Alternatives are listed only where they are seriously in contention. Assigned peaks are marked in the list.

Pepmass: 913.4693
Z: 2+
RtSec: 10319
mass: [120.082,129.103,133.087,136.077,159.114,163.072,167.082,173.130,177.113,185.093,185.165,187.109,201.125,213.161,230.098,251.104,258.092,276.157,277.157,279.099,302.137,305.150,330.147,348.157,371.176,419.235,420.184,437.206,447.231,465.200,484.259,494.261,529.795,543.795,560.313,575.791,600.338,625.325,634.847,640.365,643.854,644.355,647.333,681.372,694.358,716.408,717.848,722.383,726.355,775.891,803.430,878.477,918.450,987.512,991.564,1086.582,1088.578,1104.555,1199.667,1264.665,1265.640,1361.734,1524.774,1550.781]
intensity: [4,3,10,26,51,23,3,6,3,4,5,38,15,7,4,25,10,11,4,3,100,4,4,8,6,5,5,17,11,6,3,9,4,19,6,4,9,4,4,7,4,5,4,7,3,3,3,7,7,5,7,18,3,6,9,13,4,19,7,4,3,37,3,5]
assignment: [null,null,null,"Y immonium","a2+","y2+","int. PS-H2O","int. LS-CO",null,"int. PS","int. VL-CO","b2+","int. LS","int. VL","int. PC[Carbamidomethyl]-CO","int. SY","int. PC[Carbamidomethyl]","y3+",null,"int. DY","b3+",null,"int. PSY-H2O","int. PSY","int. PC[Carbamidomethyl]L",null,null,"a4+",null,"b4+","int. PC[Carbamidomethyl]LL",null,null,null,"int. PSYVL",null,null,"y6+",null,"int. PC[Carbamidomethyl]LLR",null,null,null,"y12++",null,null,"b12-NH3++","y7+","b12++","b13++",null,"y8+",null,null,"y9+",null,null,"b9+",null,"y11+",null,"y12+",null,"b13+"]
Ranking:
- SVDYPC[Carbamidomethyl]LLRPSYVLSG [99%]
Mods: carbamidomethylation on C6
Precursor mass error: +8.8 ppm
Backbone bonds with an ion: 11 of 15
From protein: Carbamoyl-phosphate synthase [ammonia], mitochondrial (CPS1, P31327)
Taxon: Homo sapiens

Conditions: The sample was obtained from Homo sapiens. Conditions of this sample: method: Q Exactive, LC-MS/MS. Fragmentation technique: HCD.